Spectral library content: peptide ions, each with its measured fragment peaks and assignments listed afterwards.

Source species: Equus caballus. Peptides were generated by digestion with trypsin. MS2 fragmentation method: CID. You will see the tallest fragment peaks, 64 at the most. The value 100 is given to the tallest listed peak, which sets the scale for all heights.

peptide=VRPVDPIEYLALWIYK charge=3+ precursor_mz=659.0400
58.0654 46
59.0494 20
70.0648 44 immonium P
70.0732 7
72.0806 39 immonium V
86.0957 17 immonium L/I
100.0874 16
116.0706 80
136.0758 100 immonium Y
136.3338 12
140.0719 23
159.0926 44 immonium W
211.1430 10 int(PI)
265.1216 14
271.1442 28
277.1587 10
310.1839 29
332.7043 30
340.1880 42 int(PIE)
348.1886 22
360.1959 12
375.2341 37
446.6674 12
449.9606 18
456.2879 27
481.2495 12
484.2889 12 int(LALW)
487.2123 14
490.1616 10
521.7922 9
526.2783 21 b9-H2O++
535.2852 96 b9++
535.8112 32
560.3737 39
563.0552 13
567.3257 37 b5+
577.3185 19
592.1846 12
592.3359 20
598.3875 27
599.9224 7
609.3433 31 y4+
622.3500 12
623.1700 34
664.3802 52 b6+
672.3298 14
705.4055 38 y5-NH3+
722.4305 34 y5+
749.4769 20
776.3852 15
777.4642 25 b7+
793.4585 89 y6+
872.4775 6
889.4661 22 b8-NH3+
889.5375 12
906.4960 60 b8+
906.5550 19 y7+
907.6793 11
972.5040 15
1069.5669 12 b9+
1069.6498 19
1176.5461 11
1187.6548 7
1198.6296 23 y9+
Estimated confidence: 0.99